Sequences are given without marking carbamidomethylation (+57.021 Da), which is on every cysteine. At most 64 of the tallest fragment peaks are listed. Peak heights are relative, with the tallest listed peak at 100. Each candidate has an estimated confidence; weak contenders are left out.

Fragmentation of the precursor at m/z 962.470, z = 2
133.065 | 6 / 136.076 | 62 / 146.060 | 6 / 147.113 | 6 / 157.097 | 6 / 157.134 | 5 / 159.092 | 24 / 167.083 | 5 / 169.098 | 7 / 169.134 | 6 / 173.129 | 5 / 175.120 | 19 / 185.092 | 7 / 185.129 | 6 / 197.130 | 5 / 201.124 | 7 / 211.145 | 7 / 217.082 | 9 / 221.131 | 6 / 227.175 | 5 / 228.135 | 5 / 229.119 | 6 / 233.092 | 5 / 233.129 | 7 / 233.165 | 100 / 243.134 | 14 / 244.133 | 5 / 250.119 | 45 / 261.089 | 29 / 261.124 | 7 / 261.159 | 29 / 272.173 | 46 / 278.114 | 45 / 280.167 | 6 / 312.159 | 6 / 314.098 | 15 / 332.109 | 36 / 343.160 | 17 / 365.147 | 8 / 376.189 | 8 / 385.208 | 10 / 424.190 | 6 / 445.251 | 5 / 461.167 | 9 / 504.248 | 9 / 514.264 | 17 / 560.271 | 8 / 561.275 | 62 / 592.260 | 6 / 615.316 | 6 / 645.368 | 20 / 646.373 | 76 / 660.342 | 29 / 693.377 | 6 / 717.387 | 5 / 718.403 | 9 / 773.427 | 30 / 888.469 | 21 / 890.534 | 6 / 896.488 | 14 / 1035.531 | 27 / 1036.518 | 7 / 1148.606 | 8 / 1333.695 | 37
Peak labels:
y1 +R 175.120
y4 +SQN 504.248
y5 +G 561.275
y6 +V 660.342
y7 +L 773.427
y8 +D 888.469
y9 +F 1035.531
y10 +L 1148.606
y13++ +TPS 717.387
b2 +FI 261.159
b3 +D 376.189
b5 +DT 592.260
b9 1036.518
a2 233.165
int(DDT-H2O) 314.098
int(DDT) 332.109
int(DLVG) 385.208
int(PSLFD) 560.271
Possible identities:
1. FIDDTPSLFDLVGSQNR, probability 90%
Modified residues: none
Chemical formula: C85H130N22O29
Monoisotopic mass: 1922.9374 Da
Explained intensity: 40%
Bond coverage: 12 of 16
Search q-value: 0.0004
From protein: Pyruvate carboxylase (SMACR_05967, A0A8S8ZUM7)
Position in protein: 444-460
Taxon: Sordaria macrospora
Neutral mass: 1922.925 Da
Order taken from the database: F1-I2, P6-S7, S14-N16

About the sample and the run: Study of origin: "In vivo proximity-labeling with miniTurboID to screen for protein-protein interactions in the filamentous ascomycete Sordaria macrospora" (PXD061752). The sample derives from Sordaria macrospora. Experimental condition: material: mycelium, biotin affinity-enriched proteins; medium: Biomalt maize medium. Digestion was done with trypsin. Acquired on Q Exactive HF. Peaks come from MaxQuant's processed lists, in which most multiply charged fragments are given as 1+.